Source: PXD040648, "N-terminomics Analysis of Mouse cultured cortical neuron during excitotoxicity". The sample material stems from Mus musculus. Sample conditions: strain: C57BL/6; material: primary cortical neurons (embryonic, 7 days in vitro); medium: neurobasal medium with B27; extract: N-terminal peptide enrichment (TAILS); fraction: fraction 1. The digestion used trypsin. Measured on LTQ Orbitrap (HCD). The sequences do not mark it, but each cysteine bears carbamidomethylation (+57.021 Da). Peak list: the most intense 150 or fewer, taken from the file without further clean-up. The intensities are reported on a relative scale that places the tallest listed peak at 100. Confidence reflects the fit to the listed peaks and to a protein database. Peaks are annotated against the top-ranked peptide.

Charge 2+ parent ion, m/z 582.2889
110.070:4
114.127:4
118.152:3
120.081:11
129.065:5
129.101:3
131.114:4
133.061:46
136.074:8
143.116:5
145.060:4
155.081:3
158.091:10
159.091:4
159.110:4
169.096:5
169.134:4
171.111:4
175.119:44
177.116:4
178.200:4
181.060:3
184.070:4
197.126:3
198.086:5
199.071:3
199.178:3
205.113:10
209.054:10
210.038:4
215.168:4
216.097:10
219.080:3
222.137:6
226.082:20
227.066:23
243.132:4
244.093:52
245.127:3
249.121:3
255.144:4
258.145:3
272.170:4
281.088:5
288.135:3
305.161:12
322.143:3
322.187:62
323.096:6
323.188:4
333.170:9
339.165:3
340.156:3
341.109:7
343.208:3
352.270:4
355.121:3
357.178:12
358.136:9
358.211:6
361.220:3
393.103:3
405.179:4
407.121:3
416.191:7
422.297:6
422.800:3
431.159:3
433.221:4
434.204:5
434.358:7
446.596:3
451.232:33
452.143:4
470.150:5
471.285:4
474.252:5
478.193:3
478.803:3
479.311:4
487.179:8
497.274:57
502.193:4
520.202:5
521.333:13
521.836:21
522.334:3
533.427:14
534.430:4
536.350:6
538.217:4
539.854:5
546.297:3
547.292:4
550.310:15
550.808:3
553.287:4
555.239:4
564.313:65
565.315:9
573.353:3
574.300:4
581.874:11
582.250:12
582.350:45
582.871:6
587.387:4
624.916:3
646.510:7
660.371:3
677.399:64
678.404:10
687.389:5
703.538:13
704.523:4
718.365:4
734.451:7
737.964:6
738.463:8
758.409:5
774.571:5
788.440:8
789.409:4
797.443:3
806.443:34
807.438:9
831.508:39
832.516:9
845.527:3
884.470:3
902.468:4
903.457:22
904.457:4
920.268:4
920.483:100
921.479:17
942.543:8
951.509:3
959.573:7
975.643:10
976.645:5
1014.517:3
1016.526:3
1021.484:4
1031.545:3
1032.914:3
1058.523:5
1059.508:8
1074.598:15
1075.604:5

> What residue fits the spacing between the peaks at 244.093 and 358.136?
The two peaks differ by 114.043; this matches asparagine (N), residue mass 114.043.

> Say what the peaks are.
175.119  y1 +R
322.187  y2 +F
451.232  y3 +E
564.313  y4 +L
677.399  y5 +L
806.443  y6 +E
920.483  y7 +N
244.093  b2 +DQ
358.136  b3 +N
487.179  b4 +E
158.091  y1-NH3
305.161  y2-NH3
433.221  y3-H2O
434.204  y3-NH3
547.292  y4-NH3
660.371  y5-NH3
789.409  y6-NH3
902.468  y7-H2O
903.457  y7-NH3
226.082  b2-H2O
227.066  b2-NH3
341.109  b3-NH3
470.150  b4-NH3
216.097  a2
243.132  internal EL
339.165  internal NEL-H2O
357.178  internal NEL
120.081  imm F
323.188  y2 isotope
565.315  y4 isotope
678.404  y5 isotope
904.457  y7-NH3 isotope
921.479  y7 isotope

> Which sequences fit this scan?
DQNELLEFR
Assignment confidence: very strong
Lower-ranked matches: none close

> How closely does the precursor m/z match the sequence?
The expected m/z is 582.2882, making the error +1.2 ppm.

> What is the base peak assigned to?
m/z: 920.483 | Ion: y7 | Description: the last 7 residues (NELLEFR), charge 1+

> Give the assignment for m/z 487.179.
The m/z 487.179 peak is b4, meaning the first 4 residues (DQNE), charge 1+.